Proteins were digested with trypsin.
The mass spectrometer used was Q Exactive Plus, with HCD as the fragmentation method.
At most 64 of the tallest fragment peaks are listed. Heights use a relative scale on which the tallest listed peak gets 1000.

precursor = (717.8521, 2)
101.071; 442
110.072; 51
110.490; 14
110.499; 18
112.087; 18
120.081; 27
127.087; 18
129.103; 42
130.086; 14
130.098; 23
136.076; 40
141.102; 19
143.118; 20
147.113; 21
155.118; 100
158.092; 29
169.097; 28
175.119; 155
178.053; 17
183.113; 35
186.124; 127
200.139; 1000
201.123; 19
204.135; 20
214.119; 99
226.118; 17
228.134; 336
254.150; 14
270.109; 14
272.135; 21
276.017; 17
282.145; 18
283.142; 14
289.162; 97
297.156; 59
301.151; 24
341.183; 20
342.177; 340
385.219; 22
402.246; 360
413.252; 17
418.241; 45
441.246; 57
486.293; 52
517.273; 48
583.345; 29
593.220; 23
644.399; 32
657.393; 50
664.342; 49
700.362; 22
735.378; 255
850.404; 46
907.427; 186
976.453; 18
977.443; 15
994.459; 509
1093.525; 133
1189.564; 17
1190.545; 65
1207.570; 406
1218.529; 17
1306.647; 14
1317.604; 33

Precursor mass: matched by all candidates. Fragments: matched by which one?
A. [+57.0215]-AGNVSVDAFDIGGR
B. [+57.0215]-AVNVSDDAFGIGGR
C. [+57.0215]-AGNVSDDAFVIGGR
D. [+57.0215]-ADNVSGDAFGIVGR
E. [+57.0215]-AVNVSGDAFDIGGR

Pick E, [+57.0215]-AVNVSGDAFDIGGR. b and y ions that find a matching peak: 8 for A, 12 for B, 4 for C, 2 for D and 15 for E.

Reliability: fairly confident
Fragment ions: 101.07 is a1; 112.09 is R-17 immonium; 120.08 is F immonium; 158.09 is y1-17; 175.12 is y1; 186.12 is VN-28 internal; 200.14 is a2; 214.12 is VN internal; 228.13 is b2; 272.14 is y3-17; 283.14 is NVS-18 internal; 289.16 is y3; 301.15 is NVS internal; 342.18 is b3; 385.22 is y4-17; 402.25 is y4; 413.25 is a4; 441.25 is b4; 517.27 is y5; 664.34 is y6; 735.38 is y7; 850.40 is y8; 907.43 is y9; 976.45 is y10-18; 994.46 is y10; 1093.53 is y11; 1189.56 is y12-18; 1190.55 is y12-17; 1207.57 is y12; 1306.65 is y13